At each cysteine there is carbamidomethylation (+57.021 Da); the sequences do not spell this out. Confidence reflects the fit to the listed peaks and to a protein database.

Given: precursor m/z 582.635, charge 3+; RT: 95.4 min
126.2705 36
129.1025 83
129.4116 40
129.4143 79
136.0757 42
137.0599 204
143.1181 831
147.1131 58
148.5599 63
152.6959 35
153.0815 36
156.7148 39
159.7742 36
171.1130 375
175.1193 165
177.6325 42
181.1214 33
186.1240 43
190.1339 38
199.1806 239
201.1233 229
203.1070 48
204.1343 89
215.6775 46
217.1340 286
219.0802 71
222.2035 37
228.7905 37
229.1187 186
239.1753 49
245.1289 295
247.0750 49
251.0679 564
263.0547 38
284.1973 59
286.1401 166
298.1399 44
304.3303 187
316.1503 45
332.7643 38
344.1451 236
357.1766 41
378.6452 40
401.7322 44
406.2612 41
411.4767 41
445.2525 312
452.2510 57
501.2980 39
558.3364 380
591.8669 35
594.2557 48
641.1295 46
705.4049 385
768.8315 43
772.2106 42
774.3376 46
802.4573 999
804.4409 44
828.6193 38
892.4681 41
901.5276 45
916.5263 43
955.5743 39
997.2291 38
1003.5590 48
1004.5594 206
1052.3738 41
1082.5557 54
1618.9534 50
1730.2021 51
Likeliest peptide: AVDMELDAVPFLGNVR - 0.99
Mods: none; Elemental formula: C77H124N20O24S; Calculated monoisotopic mass: 1744.8818 Da; Cleavages seen: 9 of 15
Assigned peaks: 143.12 is a2, 171.11 is b2, 175.12 is y1, 201.12 is LD-CO internal, 217.13 is PF-CO internal, 219.08 is DM-CO internal, 229.12 is LD internal, 245.13 is PF internal, 247.08 is DM internal, 286.14 is b3, 401.73 is y7²⁺, 445.25 is y4, 558.34 is y5, 705.40 is y6, 774.34 is b7, 802.46 is y7, 901.53 is y8

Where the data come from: Protease for the digest: trypsin. Spectra from Q Exactive.